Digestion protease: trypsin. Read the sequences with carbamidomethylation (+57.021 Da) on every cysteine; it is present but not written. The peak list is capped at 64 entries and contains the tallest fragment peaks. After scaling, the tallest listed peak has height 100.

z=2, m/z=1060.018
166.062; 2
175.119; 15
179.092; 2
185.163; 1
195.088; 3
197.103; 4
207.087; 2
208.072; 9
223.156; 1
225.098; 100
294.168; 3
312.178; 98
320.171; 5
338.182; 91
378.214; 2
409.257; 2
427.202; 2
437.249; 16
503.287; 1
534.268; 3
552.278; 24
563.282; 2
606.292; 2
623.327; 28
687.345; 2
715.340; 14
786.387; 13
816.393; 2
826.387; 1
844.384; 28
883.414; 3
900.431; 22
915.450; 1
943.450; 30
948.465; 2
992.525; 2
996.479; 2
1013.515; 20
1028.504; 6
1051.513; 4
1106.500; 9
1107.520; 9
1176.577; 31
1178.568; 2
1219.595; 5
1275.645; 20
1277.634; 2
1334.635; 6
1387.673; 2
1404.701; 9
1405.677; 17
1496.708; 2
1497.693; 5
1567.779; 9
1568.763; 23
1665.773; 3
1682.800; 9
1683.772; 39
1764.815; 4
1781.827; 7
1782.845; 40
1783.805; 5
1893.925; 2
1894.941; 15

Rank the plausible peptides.
SHIVDYEVYINYPVDHR
Certainty: firm

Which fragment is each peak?
  175.12 y1
  312.18 y2
  427.20 y3
  623.33 y5
  786.39 y6
  900.43 y7
  1013.52 y8
  1176.58 y9
  1275.65 y10
  1404.70 y11
  1781.83 y14
  1894.94 y15
  225.10 b2
  338.18 b3
  437.25 b4
  552.28 b5
  715.34 b6
  844.38 b7
  943.45 b8
  1219.60 b10
  1496.71 b12
  294.17 y2-18
  606.29 y5-17
  883.41 y7-17
  996.48 y8-17
  1387.67 y11-17
  1764.82 y14-17
  207.09 b2-18
  320.17 b3-18
  534.27 b5-18
  197.10 a2
  409.26 a4
  687.35 a6
  816.39 a7
  915.45 a8
  1051.51 p-17(2+)

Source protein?
Uncharacterized protein (SMACR_02840, A0A8S8ZV32), residues 124 to 140.

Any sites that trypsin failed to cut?
Zero.

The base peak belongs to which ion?
At m/z 225.098: b2, corresponding to the first 2 residues (SH), charge 1+.